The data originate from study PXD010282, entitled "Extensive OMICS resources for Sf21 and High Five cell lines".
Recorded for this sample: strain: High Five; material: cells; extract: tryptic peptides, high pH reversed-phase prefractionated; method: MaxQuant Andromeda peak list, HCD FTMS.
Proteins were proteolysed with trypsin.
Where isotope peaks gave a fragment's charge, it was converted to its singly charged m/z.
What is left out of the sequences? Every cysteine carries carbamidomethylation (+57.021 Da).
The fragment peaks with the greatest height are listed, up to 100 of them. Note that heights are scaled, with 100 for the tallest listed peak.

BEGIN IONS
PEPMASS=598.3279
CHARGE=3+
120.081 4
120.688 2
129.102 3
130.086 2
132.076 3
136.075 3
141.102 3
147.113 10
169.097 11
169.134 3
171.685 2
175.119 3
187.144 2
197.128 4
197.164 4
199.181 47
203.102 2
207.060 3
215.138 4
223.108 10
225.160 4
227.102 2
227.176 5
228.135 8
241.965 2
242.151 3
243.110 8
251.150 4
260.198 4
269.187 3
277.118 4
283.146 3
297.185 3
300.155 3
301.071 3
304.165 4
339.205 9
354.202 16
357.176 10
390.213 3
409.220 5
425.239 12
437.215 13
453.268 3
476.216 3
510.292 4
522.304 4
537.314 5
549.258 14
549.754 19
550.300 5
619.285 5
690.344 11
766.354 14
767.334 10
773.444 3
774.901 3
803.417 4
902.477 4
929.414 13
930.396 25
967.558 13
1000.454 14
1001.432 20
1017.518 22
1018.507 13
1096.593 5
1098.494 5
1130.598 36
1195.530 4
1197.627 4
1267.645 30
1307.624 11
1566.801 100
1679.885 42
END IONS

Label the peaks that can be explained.
147.113	y1+
260.198	y2+
187.144	y3++
773.444	y7+
902.477	y8+
1017.518	y9+
1130.598	y10+
1267.645	y11+
1566.801	y14+
1679.885	y15+
227.176	b2+
129.102	y1-H2O+
130.086	y1-NH3+
774.901	y14-H2O++
199.181	a2+
227.102	int PE
251.150	int LH
300.155	int LGE
437.215	int GELH
453.268	int PELL

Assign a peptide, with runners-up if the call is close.
  LLGELHLDESSPELLK (99%)

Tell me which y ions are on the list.
y1, y2, y3, y7, y8, y9, y10, y11, y14 and y15.

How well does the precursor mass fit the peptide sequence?
The m/z calculates to 598.3279, so the error is 0.0 ppm.

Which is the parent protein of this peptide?
Caspase-8-like (LOC113491750, A0A7E5V8W2, Trichoplusia ni), residues 274 to 289.